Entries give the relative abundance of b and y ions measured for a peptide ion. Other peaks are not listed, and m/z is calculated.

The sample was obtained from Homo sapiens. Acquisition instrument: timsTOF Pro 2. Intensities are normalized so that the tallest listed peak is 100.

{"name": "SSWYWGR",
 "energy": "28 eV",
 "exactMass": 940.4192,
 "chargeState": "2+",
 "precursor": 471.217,
 "peak_list": [[361.151, 7, "b3"], [418.220, 55, "y3"], [581.283, 100, "y4"], [767.362, 63, "y5"], [854.394, 13, "y6"]]}

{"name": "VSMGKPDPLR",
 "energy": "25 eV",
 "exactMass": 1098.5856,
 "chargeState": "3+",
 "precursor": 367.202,
 "peak_list": [[299.171, 21, "y5^2+"], [363.219, 27, "y6^2+"], [385.256, 100, "y3"], [391.730, 9, "y7^2+"], [457.250, 15, "y8^2+"], [500.283, 11, "y4"], [500.766, 17, "y9^2+"], [597.336, 72, "y5"], [600.317, 15, "b6"], [725.430, 5, "y6"], [782.452, 30, "y7"]]}

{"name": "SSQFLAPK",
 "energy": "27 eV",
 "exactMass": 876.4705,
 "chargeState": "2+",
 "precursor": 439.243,
 "peak_list": [[244.166, 60, "y2"], [315.203, 88, "y3"], [428.287, 24, "y4"], [563.282, 100, "b5"], [575.355, 70, "y5"], [703.414, 58, "y6"], [790.446, 56, "y7"]]}

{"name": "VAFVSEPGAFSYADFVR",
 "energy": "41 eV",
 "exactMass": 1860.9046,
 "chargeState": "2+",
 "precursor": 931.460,
 "peak_list": [[318.181, 77, "b3"], [417.250, 75, "b4"], [421.256, 51, "y3"], [504.282, 11, "b5"], [536.283, 38, "y4"], [607.320, 46, "y5"], [633.324, 100, "b6"], [730.377, 30, "b7"], [770.383, 54, "y6"], [857.415, 15, "y7"], [858.436, 16, "b9"], [1004.484, 12, "y8"], [1005.504, 11, "b10"], [1132.542, 29, "y10"], [1229.595, 46, "y11"], [1445.670, 26, "y13"]]}

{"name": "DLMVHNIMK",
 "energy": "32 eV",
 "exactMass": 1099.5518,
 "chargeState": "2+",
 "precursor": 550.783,
 "peak_list": [[229.118, 32, "b2"], [360.159, 37, "b3"], [391.237, 34, "y3"], [459.227, 16, "b4"], [505.280, 25, "y4"], [596.286, 40, "b5"], [642.339, 100, "y5"], [710.329, 30, "b6"], [741.408, 68, "y6"], [823.413, 18, "b7"], [872.448, 35, "y7"], [954.454, 14, "b8"]]}

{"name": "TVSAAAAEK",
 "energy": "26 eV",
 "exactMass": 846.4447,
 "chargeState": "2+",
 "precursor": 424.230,
 "peak_list": [[201.123, 34, "b2"], [276.155, 33, "y2"], [347.193, 50, "y3"], [418.230, 18, "y4"], [489.267, 31, "y5"], [560.304, 15, "y6"], [647.336, 100, "y7"], [701.346, 9, "b8"], [746.404, 34, "y8"]]}